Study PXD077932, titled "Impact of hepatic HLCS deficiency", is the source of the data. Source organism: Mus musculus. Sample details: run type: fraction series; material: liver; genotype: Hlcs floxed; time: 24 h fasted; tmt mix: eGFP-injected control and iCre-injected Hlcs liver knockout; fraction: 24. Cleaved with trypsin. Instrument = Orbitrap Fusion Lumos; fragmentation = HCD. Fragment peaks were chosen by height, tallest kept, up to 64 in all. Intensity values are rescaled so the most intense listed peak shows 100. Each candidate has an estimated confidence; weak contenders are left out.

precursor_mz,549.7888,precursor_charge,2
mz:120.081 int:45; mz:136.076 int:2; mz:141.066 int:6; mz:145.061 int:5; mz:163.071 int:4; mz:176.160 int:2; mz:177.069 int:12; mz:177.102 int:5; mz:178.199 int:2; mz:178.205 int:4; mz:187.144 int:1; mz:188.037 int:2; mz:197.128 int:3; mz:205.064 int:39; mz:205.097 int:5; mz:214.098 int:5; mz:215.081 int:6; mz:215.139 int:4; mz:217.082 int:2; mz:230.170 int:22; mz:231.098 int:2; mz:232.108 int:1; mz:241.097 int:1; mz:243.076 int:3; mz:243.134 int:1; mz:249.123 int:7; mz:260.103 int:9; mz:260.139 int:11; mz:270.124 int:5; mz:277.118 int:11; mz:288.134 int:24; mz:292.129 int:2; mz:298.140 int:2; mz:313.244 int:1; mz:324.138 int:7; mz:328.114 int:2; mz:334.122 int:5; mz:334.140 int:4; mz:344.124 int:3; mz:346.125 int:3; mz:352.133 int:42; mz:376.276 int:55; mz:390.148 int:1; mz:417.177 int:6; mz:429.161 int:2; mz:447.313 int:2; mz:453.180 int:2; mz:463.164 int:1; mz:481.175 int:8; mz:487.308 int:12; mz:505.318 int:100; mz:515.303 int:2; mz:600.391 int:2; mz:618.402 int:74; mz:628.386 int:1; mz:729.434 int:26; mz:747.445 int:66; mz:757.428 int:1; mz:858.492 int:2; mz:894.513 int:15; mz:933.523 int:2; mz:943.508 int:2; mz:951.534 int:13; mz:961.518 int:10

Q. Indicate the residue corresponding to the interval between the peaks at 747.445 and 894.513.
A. The gap comes to 147.068. The residue that fits is phenylalanine (F), residue mass 147.068.

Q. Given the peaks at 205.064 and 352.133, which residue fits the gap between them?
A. Gap: 147.069 | Match: phenylalanine (F) | Residue mass: 147.068

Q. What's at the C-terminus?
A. That is lysine (K).

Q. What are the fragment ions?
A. y1 = 376.28, y2 = 505.32, y3 = 618.40, y4 = 747.45, y5 = 894.51, y6 = 951.53, b2 = 205.06, b3 = 352.13, b4 = 481.18, y2-H2O = 487.31, y3-H2O = 600.39, y4-H2O = 729.43, y6-H2O = 933.52, b2-CH4SO = 141.07, b3-CH4SO = 288.13, b3-H2O = 334.12, b4-CH4SO = 417.18, b4-H2O = 463.16, a2 = 177.07, a3 = 324.14, a4 = 453.18, internal-GF-CO = 177.10, internal-GF = 205.10, internal-EI-CO = 215.14, internal-EI = 243.13, internal-FE-CO = 249.12, internal-FE = 277.12, internal-GFE = 334.14, Imm-F = 120.08, tag ion = 230.17

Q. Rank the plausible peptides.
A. M[Oxidation]GFEIEK[TMT6plex] (prob. 0.99)

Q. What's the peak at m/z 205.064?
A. m/z 205.064 = b2; the first 2 residues (MG), charge 1+.

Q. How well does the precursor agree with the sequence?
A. Calc. m/z 549.7888, error +0.1 ppm.

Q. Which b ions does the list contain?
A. b2, b3 and b4.